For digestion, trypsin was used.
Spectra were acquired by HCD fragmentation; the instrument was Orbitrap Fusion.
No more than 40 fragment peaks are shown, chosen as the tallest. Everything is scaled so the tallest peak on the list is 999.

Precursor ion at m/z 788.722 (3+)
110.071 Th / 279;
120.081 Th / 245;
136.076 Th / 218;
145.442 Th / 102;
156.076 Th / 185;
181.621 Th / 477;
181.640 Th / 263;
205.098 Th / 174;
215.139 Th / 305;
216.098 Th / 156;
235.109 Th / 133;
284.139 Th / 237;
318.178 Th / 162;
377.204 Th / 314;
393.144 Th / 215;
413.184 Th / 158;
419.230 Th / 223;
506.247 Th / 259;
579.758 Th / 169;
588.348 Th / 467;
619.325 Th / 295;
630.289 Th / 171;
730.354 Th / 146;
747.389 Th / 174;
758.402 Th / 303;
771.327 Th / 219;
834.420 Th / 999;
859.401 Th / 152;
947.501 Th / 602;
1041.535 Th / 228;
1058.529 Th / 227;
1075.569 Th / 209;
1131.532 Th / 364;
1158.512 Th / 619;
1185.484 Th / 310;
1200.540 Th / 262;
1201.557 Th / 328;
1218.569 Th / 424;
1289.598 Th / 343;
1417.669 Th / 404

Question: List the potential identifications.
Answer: [Gln->pyro-Glu]-QLLLHPESDDSAQLSQIETEK
Estimated confidence: 99%

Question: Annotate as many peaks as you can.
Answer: [(377.204, "y3"), (506.247, "y4"), (619.325, "y5"), (747.389, "y6"), (834.420, "y7"), (947.501, "y8"), (1075.569, "y9"), (588.348, "b5"), (1131.532, "b10"), (1218.569, "b11"), (1289.598, "b12"), (1417.669, "b13"), (730.354, "y6-NH3"), (1058.529, "y9-NH3"), (1200.540, "b11-H2O"), (1201.557, "b11-NH3"), (216.098, "SQ internal"), (110.071, "immonium H")]

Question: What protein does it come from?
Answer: Pyrophosphate--fructose 6-phosphate 1-phosphotransferase subunit alpha 1 (PFP-ALPHA1, Q9SYP2), residues 377 to 397; the same sequence is also encoded elsewhere (other genes: 2).

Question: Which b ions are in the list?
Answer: b5, b10, b11, b12 and b13.